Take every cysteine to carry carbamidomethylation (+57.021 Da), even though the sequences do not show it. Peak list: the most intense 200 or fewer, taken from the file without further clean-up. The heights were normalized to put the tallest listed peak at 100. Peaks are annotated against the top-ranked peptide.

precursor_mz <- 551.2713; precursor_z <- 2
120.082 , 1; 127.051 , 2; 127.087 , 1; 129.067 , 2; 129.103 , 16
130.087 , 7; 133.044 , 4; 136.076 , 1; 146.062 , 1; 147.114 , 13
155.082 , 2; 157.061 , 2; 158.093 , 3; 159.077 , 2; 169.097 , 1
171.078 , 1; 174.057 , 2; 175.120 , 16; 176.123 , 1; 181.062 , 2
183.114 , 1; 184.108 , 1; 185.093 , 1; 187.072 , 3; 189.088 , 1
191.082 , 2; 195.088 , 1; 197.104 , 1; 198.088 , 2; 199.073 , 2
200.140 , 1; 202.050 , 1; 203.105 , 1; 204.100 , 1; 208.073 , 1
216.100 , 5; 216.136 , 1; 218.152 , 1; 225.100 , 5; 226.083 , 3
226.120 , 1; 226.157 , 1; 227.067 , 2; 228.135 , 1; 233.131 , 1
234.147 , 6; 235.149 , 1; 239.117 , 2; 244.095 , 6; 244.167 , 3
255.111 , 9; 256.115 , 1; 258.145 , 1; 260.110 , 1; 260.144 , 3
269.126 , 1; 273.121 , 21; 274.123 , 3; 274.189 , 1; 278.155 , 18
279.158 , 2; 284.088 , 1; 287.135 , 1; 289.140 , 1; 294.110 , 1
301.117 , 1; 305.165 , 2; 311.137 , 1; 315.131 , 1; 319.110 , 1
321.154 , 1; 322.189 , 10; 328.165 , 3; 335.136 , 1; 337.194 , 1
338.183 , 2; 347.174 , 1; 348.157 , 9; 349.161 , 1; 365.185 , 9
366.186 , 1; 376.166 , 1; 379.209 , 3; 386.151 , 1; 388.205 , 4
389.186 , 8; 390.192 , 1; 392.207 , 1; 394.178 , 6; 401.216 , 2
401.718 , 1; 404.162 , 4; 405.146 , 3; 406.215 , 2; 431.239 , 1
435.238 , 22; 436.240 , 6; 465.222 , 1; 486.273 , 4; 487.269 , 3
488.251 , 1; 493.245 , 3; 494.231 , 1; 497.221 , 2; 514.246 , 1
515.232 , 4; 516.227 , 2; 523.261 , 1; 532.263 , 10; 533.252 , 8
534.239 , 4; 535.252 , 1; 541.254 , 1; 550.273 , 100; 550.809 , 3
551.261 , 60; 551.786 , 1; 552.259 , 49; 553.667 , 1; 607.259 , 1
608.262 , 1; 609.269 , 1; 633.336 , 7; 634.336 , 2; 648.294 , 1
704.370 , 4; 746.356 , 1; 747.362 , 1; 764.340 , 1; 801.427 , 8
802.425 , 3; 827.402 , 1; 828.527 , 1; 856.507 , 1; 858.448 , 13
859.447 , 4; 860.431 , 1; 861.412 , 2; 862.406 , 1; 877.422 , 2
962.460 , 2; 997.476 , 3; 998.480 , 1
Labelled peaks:
ion	m/z
y1 +R	175.12
y3 +QQ	431.24
y5 +TT	633.34
y6 +A	704.37
y7 +P	801.43
y7++	401.22
y8 +G	858.45
b2 +NE	244.10
b3 +G	301.12
y1-NH3	158.09
y7-H2O++	392.21
b2-H2O	226.08
b2-NH3	227.07
b3-NH3	284.09
a2	216.10
a3	273.12
internal GPA	226.12
y1 isotope	176.12
a3 isotope	274.12
y7++ isotope	401.72
y5 isotope	634.34
y7 isotope	802.43
y8 isotope	859.45
Peptide matches:
#1 NEGPATTQQR (99%)
Modifications: none
Calculated monoisotopic mass: 1100.5210 Da
Intensity explained: 17%
Bond coverage: 6 of 9
Source protein: TOM1-like protein 5 (TOL5, Q9FFQ0)
Location: 167-176
Measured neutral mass: 1100.528 Da
Residues whose order the peaks leave open: N1-E2

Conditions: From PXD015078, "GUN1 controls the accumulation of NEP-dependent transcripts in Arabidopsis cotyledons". Species: Arabidopsis thaliana. Conditions of this sample: strain: Col-0; genotype: wild type; material: seedlings (cotyledons); treatment: lincomycin; time: 6 days after sowing; extract: soluble protein fraction. Protease: trypsin. The mass spectrometer used for acquisition was Q Exactive.